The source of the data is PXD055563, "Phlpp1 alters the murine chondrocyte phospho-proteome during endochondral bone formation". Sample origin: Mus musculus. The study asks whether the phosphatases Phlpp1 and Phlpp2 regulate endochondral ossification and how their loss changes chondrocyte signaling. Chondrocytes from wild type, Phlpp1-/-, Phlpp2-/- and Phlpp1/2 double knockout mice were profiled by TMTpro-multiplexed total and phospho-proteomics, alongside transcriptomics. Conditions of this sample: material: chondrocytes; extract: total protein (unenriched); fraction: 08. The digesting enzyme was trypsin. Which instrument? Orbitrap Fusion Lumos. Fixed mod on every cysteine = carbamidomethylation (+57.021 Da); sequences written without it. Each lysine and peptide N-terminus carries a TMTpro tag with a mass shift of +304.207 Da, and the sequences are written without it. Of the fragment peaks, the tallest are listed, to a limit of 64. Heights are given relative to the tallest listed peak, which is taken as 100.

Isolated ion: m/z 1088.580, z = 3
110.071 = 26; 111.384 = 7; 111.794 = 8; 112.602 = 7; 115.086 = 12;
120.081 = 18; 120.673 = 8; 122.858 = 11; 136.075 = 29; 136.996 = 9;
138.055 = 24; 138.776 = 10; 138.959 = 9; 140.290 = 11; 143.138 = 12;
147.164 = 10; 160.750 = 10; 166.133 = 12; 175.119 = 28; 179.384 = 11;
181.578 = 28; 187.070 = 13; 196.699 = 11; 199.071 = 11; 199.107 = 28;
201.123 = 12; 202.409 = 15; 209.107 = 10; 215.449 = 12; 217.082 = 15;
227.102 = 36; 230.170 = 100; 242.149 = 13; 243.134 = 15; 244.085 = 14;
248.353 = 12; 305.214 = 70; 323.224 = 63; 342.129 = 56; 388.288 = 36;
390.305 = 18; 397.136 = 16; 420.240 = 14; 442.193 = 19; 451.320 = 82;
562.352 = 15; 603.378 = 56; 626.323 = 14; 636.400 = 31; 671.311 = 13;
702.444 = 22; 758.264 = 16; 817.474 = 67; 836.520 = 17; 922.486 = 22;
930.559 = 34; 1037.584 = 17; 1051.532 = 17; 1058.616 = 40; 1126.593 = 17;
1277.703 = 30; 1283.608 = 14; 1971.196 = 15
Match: GLQVDLQSDGAAAEDIVPSEQSLGQK - 90%
Elemental formula: C127[13C]14H233N33[15N]4O50 | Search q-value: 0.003 | Source protein: DNA replication licensing factor MCM4 (Mcm4, P49717) | Residues whose order the peaks leave open: G1-Q3, S8-V17, P18-Q21, S22-L23, G24-Q25
Peak identities: 305.214 = whole tag, 442.193 = internal PSEQ, 451.320 = y1+, 562.352 = y2-NH3+, 603.378 = b3+, 636.400 = y3+, 702.444 = b4+, 817.474 = b5+, 836.520 = y5+, 930.559 = b6+, 1051.532 = y18-NH3++, 1058.616 = b7+, 1277.703 = y9+